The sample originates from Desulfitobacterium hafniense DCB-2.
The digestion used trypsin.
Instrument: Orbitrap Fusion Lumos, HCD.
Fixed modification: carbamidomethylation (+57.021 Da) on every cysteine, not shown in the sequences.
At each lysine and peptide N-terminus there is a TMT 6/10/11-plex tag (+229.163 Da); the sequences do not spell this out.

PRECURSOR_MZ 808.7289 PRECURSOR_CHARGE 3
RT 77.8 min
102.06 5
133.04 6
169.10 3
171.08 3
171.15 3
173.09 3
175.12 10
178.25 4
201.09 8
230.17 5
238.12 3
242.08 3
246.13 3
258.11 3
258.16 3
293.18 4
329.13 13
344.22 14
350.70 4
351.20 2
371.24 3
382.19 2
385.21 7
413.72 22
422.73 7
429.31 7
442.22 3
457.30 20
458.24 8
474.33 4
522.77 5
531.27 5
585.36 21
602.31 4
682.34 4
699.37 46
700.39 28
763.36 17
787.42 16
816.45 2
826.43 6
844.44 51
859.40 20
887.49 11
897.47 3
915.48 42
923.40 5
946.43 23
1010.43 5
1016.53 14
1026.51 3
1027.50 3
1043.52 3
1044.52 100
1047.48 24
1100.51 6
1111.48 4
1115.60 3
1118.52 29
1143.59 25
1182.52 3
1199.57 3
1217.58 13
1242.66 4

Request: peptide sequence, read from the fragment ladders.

The neutral mass calculated from the precursor m/z 808.7289 and charge 3+ is 2423.165 Da.

y ladder (C-terminus first), start = water + proton (19.018):
y1 175.12: +156.10 = R
y(n) 763.36: +588.24 = a gap that this step does not resolve
y(n) 923.40: +160.04 = C(+57.02)
y(n) 1010.43: +87.03 = S
y(n) 1111.48: +101.05 = T
y(n) 1182.52: +71.04 = A
What is left from the last y ion to MH+: 1241.65 = a gap that this step does not resolve

The b ladder begins at 1.007 (a proton) and is read from the N-terminus:
b1 344.22: +343.21 = N with the terminal +229.16
b2 457.30: +113.08 = L/I
b3 585.36: +128.06 = Q
b4 700.39: +115.03 = D
b5 787.42: +87.03 = S
b6 844.44: +57.02 = G
b7 915.48: +71.04 = A
b8 1044.52: +129.04 = E
b9 1143.59: +99.07 = V
b10 1242.66: +99.07 = V

These steps get as far as NLQDSGAEVVATSC[gap 588.24]R, leaving the gaps open. Each L may be isoleucine.

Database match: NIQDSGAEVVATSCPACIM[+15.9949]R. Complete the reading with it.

588.24: PAC[+57.0215]IM[+15.9949], 588.240 by calculation
Whole peptide: calculated 2423.145 Da, measured 2423.165.

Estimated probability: 99%
Explained peaks: 1044.52 [b8], 844.44 [b6], 699.37 [y6-CH4SO], 915.48 [b7], 1118.52 [y10-CH4SO], 700.39 [b4], 1143.59 [b9], 1047.48 [y9-CH4SO], 946.43 [y8-CH4SO], 585.36 [b3], 457.30 [b2], 859.40 [y7-CH4SO], 763.36 [y6], 787.42 [b5], 344.22 [b1], 1016.53 [a8], 1217.58 [y11-CH4SO], 329.13 [int CPA], 887.49 [a7], 175.12 [y1], 201.09 [int AE], 429.31 [a2], 133.04 [imm. C(cam)], 826.43 [b6-H2O], 102.06 [imm. E], 531.27 [y4-CH4SO], 230.17 [whole tag], 923.40 [y7], 1010.43 [y8], 1242.66 [b10], 602.31 [y5-CH4SO], 1111.48 [y9], 173.09 [int AT], 1115.60 [a9], 1182.52 [y10], 1027.50 [b8-NH3], 169.10 [int PA], 258.11 [int GAE], 258.16 [y2-CH4SO], 442.22 [int PACI], 1026.51 [b8-H2O], 371.24 [y3-CH4SO], 897.47 [b7-H2O], 816.45 [a6], 382.19 [y6++]